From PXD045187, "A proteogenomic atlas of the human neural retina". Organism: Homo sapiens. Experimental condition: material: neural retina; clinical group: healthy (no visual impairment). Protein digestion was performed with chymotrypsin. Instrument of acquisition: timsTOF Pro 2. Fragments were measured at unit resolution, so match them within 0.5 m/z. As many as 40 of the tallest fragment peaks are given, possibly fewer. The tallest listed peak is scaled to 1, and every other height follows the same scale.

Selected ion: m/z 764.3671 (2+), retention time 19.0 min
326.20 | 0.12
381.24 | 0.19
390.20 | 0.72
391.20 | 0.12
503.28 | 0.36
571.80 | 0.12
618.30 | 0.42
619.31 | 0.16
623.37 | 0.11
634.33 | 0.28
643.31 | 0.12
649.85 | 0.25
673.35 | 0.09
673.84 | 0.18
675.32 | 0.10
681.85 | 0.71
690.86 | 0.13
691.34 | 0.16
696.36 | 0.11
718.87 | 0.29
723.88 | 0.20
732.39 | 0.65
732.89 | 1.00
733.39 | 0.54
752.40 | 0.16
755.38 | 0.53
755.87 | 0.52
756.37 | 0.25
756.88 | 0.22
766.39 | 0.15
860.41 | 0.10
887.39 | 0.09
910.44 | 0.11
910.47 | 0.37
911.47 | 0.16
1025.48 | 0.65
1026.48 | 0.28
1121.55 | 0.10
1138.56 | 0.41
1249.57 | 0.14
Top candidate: M(+15.99)LELDGTENKSKF (possible, 50%); alternatively M(+15.99)IELDGTENKSKF (possible, 50%)
I/L variants: identical fragment masses.
Measured neutral mass: 1526.720 Da
What each peak is for the leading candidate: 381.24 = y(3)+ +SKF; 623.37 = y(5)+ +NK; 752.40 = y(6)+ +E; 910.47 = y(8)+ +GT; 1025.48 = y(9)+ +D; 1138.56 = y(10)+ +L; 634.33 = y(11)++ +E; 691.34 = y(12)++ +L; 390.20 = b(3)+ +M(+15.99)LE; 503.28 = b(4)+ +L; 618.30 = b(5)+ +D; 675.32 = b(6)+ +G; 1121.55 = y(10)-NH3+; 1249.57 = y(11)-H2O+; 887.39 = b(8)-H2O+; 681.85 = b(12)++ or y(12)-H2O++; 755.38 = prec-H2O++; 391.20 = b(3)+ isotope; 619.31 = b(5)+ isotope; 911.47 = y(8)+ isotope; 1026.48 = y(9)+ isotope